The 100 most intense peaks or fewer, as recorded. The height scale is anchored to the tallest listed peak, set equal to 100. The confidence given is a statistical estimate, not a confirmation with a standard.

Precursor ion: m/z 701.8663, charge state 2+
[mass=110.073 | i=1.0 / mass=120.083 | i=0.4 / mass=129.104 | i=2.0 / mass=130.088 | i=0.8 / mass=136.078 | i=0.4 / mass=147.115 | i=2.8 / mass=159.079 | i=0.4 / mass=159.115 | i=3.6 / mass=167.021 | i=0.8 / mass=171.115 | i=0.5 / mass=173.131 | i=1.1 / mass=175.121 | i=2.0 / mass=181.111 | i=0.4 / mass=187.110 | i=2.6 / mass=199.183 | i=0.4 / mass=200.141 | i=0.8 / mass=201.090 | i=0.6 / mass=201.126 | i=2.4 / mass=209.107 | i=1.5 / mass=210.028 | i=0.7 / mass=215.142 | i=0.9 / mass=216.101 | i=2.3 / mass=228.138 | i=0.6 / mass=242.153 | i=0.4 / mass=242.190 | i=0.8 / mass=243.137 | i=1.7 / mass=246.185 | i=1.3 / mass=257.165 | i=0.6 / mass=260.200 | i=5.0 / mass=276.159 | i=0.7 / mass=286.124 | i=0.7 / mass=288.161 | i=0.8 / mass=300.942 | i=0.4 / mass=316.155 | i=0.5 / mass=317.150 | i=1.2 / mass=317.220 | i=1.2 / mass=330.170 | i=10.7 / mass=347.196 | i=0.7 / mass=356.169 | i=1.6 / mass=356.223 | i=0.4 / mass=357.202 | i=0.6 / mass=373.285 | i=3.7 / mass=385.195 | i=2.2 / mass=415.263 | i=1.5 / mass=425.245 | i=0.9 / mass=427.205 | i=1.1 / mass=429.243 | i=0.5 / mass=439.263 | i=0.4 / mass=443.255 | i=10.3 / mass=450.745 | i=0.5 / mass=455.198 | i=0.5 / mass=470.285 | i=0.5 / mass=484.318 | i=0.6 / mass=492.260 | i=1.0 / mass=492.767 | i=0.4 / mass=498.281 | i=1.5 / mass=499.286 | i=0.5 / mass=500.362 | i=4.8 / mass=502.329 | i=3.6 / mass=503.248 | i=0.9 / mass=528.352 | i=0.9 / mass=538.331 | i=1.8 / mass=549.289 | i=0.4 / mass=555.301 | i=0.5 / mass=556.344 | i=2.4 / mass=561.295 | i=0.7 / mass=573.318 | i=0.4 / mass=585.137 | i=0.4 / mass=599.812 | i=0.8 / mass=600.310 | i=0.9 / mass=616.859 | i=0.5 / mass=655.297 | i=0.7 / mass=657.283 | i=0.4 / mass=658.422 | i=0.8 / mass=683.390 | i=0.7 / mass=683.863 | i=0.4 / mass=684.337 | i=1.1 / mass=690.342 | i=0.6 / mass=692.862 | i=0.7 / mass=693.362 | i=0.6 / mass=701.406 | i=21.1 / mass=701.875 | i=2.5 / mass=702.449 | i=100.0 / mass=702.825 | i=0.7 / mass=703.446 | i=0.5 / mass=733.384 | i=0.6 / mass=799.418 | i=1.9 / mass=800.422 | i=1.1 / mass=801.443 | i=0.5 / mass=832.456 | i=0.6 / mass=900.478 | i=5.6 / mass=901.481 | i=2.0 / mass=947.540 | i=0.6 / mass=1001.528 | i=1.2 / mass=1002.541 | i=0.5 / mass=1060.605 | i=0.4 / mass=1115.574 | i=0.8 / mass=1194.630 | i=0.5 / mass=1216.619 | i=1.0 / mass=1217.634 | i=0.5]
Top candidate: SVTNTPIEAEDVK (firm, 99%)
PTMs: none; Chemical formula: C59H99N15O24; Precursor error: +13.8 ppm; Cleavages seen: 9 of 12; Peptide ends: one end was not made by the enzyme; Stretches of unproven order: S1-V2, A9-D11
Fragment assignments:
* 129.10 = y1-H2O
* 130.09 = y1-NH3
* 147.12 = y1
* 159.12 = a2
* 187.11 = b2
* 246.19 = y2
* 288.16 = b3
* 317.15 = TNT internal
* 450.75 = y8^2
* 492.26 = y9-H2O^2
* 492.77 = y9-H2O^2 13C
* 503.25 = b5
* 549.29 = y10-H2O^2
* 561.30 = y5
* 599.81 = y11-H2O^2
* 600.31 = b6
* 690.34 = y6
* 692.86 = precursor-H2O^2
* 693.36 = precursor-H2O^2 13C
* 900.48 = y8
* 901.48 = y8 13C
* 1001.53 = y9
* 1115.57 = y10
* 1216.62 = y11

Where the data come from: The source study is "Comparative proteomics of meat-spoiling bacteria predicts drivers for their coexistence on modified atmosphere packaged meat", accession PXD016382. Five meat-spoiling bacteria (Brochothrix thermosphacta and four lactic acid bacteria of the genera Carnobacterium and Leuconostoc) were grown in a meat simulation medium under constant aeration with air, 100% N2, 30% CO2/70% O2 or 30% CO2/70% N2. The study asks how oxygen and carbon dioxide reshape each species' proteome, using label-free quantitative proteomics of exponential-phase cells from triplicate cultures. Recorded for this sample: material: bacterial cells; medium: meat simulation medium; time: exponential growth phase. The peptides come from proteins digested with trypsin. Note that the data were acquired on Q Exactive HF-X with HCD fragmentation.